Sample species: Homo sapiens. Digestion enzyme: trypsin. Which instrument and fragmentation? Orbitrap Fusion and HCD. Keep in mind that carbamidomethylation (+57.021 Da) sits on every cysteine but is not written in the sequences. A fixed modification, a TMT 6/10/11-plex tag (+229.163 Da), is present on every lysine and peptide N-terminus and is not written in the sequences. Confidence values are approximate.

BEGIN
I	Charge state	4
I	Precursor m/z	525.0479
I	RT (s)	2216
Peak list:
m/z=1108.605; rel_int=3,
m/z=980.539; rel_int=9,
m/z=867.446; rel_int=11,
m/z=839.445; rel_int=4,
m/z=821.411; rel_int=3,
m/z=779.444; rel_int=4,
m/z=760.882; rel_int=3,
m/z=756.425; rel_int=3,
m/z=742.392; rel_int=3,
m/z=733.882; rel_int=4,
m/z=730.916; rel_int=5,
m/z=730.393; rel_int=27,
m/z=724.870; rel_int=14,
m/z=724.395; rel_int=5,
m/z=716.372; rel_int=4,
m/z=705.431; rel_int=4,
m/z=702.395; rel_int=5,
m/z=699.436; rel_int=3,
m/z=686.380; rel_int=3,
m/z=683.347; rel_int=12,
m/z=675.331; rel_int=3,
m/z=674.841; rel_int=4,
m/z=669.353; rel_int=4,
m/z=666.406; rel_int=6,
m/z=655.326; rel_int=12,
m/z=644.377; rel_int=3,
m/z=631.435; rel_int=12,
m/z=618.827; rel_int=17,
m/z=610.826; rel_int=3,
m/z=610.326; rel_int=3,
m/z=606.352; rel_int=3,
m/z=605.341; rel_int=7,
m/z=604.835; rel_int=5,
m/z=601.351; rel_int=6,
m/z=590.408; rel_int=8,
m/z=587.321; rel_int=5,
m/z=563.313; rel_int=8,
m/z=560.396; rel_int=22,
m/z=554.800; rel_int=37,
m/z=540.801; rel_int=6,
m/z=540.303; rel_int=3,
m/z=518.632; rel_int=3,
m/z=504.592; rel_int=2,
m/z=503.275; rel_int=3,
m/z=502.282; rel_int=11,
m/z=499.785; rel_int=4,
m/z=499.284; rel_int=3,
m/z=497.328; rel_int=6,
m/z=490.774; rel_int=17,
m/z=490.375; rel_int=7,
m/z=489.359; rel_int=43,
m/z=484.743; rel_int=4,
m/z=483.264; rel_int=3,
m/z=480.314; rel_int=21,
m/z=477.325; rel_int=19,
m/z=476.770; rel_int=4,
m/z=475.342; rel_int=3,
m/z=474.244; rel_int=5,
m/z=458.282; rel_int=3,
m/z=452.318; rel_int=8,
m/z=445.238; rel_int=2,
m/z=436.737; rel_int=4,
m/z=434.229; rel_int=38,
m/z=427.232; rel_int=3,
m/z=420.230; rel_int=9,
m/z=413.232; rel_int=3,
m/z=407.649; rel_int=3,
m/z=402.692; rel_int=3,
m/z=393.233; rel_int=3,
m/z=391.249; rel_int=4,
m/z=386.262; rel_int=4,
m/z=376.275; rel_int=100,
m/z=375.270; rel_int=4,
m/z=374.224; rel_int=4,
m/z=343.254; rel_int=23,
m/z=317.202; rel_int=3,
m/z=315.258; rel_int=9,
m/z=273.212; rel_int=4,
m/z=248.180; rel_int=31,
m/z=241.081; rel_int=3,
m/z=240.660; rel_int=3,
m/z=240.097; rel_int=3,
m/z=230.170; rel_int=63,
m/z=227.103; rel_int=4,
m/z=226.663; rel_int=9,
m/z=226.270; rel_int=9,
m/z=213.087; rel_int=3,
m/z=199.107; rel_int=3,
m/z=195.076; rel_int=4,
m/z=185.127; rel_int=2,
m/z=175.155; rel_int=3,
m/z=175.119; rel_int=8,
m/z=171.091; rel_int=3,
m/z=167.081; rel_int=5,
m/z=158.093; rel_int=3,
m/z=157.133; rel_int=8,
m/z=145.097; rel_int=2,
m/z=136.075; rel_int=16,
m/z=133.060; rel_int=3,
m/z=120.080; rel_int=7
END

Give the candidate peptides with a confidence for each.
#1 SGQVEHLQQETAALK - 0.99

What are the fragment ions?
157.13 -> internal AL-CO; 185.13 -> internal AL; 230.17 -> tag ion; 317.20 -> b1; 374.22 -> b2; 376.28 -> y1; 434.23 -> b6²⁺; 489.36 -> y2; 490.77 -> b7²⁺; 502.28 -> b3; 554.80 -> b8²⁺; 560.40 -> y3; 601.35 -> b4; 618.83 -> b9²⁺; 631.44 -> y4; 674.84 -> b10-NH3²⁺; 683.35 -> b10²⁺; 702.40 -> a5; 724.87 -> b11-H2O²⁺; 730.39 -> b5; 733.88 -> b11²⁺; 760.88 -> b12-NH3²⁺; 867.45 -> b6; 980.54 -> b7; 1108.61 -> b8

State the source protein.
Golgin subfamily A member 3 (GOLGA3, Q08378), residues 821 to 835.

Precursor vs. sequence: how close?
A theoretical m/z of 525.0481 puts the error at -0.3 ppm.